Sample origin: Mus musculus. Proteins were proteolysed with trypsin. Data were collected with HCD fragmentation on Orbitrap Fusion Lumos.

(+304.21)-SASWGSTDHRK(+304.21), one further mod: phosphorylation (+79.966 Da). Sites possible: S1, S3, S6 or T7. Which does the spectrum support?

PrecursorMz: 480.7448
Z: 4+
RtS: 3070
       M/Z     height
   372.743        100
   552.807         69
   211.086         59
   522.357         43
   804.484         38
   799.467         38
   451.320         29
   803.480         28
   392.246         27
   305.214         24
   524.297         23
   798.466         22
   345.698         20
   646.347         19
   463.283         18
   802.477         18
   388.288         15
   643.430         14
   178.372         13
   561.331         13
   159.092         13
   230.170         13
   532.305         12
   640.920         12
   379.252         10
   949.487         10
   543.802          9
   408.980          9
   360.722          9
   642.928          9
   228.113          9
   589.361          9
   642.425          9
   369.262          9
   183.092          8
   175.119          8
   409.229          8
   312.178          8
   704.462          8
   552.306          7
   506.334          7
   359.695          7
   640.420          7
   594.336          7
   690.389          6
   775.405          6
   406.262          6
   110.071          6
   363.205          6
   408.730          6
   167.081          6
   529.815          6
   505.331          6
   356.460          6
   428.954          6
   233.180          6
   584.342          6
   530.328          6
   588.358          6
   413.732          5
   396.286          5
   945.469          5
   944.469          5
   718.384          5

site: S3 | peptide: (+304.21)-SAS(+79.97)WGSTDHRK(+304.21). S3, not S1, is consistent with b1 at 392.246 and b2 at 463.283. Ion evidence (y6(2+) at 524.297 and y7(2+) at 552.807) fits S3, not S6. ion(s): y6(2+) at 524.297 and y7(2+) at 552.807 | fits: S3 | does not fit: T7.

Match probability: 0.99
Peaks accounted for:
- 110.071: imm H
- 159.092: imm W
- 305.214: cleaved tag
- 372.743: y3(2+)
- 392.246: b1
- 451.320: y1
- 463.283: b2
- 524.297: y6(2+)
- 532.305: b3-H3PO4
- 543.802: y7-H2O(2+)
- 552.807: y7(2+)
- 718.384: b4-H3PO4
- 775.405: b5-H3PO4